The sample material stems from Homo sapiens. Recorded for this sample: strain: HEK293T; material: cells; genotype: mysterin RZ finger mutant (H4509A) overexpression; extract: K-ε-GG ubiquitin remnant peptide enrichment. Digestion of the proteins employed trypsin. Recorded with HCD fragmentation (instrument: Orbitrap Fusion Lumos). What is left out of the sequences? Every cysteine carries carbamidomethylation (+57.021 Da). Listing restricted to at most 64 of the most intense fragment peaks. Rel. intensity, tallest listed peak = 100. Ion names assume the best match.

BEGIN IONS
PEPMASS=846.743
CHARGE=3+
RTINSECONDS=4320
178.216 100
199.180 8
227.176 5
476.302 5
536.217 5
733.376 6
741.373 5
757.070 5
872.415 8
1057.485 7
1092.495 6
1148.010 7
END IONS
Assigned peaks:
* 199.180 = a2
* 872.415 = y8
* 1148.010 = y20-NH3²⁺
* 1057.485 = y10
* 1092.495 = y19²⁺
* 741.373 = b12²⁺
* 227.176 = b2
Match: LIQFHFHWGSLDGQGSEHTVDK - 0.60
Observed mass: 2537.207 Da